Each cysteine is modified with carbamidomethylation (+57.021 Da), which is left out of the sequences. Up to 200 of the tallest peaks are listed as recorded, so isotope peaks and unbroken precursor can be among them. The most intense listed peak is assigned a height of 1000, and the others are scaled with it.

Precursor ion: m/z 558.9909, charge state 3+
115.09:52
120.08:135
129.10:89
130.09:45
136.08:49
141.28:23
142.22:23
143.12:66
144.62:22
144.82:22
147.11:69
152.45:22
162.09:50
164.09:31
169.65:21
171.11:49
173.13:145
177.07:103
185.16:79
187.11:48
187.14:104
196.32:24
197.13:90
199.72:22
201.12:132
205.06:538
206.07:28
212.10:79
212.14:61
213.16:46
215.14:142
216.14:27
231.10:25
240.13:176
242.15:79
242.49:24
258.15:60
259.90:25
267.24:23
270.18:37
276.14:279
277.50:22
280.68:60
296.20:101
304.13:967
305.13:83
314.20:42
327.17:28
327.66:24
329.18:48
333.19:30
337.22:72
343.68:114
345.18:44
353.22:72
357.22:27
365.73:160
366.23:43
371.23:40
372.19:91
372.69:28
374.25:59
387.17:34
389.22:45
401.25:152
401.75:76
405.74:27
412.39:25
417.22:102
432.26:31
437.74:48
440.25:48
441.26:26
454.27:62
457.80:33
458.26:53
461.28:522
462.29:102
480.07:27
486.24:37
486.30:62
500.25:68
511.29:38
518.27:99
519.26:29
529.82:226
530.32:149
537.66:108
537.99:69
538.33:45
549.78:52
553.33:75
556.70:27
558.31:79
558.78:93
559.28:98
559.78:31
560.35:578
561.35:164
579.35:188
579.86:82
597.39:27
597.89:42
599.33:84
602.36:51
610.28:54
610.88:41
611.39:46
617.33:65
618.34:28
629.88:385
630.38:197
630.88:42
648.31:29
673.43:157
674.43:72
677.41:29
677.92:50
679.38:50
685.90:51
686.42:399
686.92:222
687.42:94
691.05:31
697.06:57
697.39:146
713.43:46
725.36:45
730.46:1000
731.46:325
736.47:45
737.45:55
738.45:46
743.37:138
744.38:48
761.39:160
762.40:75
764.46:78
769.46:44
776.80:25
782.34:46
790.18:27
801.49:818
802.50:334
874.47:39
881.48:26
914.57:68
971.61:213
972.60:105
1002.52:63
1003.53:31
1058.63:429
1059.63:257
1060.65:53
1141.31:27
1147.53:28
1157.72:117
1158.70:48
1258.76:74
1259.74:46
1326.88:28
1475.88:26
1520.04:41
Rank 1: M[Oxidation]GVITVSGLAGLVSARK (prob. 99%)
Backbone bonds with an ion: 15 of 16
Protein match: MICOS complex subunit MIC27 (APOOL, Q6UXV4)
Position in protein: 115-131
Species: Homo sapiens
Ions assigned:
* 147.11 = y1
* 374.25 = y3
* 461.28 = y4
* 280.68 = y5 2+
* 673.43 = y6
* 337.22 = y6 2+
* 730.46 = y7
* 365.73 = y7 2+
* 801.49 = y8
* 401.25 = y8 2+
* 914.57 = y9
* 457.80 = y9 2+
* 971.61 = y10
* 486.30 = y10 2+
* 1058.63 = y11
* 529.82 = y11 2+
* 579.35 = y12 2+
* 629.88 = y13 2+
* 686.42 = y14 2+
* 764.46 = y16 2+
* 205.06 = b2
* 304.13 = b3
* 417.22 = b4
* 518.27 = b5
* 617.33 = b6
* 761.39 = b8
* 874.47 = b9
* 1002.52 = b11
* 129.10 = y1-H2O
* 130.09 = y1-NH3
* 713.43 = y7-NH3
* 677.41 = y14-H2O 2+
* 240.13 = b3-CH4SO
* 353.22 = b4-CH4SO
* 454.27 = b5-CH4SO
* 500.25 = b5-H2O
* 553.33 = b6-CH4SO
* 599.33 = b6-H2O
* 697.39 = b8-CH4SO
* 743.37 = b8-H2O
* 177.07 = a2
* 276.14 = a3
* 389.22 = a4
* 537.66 = prec-CH4SO 3+
* 143.12 = GL-CO internal
* 171.11 = GL internal
* 173.13 = TV-CO internal
* 185.16 = VI-CO internal
* 187.11 = VS internal
* 187.14 = IT-CO internal
* 197.13 = IT-H2O internal
* 201.12 = TV internal
* 213.16 = VI internal
* 215.14 = IT internal
* 242.15 = GLA internal
* 258.15 = SGL internal
* 270.18 = GVI internal
* 296.20 = VIT-H2O internal
* 314.20 = VIT internal
* 329.18 = SGLA internal
* 345.18 = TVSG internal
* 371.23 = GVIT internal
* 206.07 = b2 M+1
* 216.14 = IT internal M+1
* 305.13 = b3 M+1
* 366.23 = y7 2+ M+1
* 401.75 = y8 2+ M+1
* 462.29 = y4 M+1
* 530.32 = y11 2+ M+1
* 537.99 = prec-CH4SO 3+ M+1
* 538.33 = prec-CH4SO 3+ M+2
* 579.86 = y12 2+ M+1
* 618.34 = b6 M+1
* 630.38 = y13 2+ M+1
* 630.88 = y13 2+ M+2
* 674.43 = y6 M+1
* 686.92 = y14 2+ M+1
* 687.42 = y14 2+ M+2
* 731.46 = y7 M+1
* 744.38 = b8-H2O M+1
* 762.40 = b8 M+1
* 802.50 = y8 M+1
* 972.60 = y10 M+1
* 1003.53 = b11 M+1
* 1059.63 = y11 M+1

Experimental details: organism=Homo sapiens. The proteins had been digested by trypsin. Frag. method: HCD.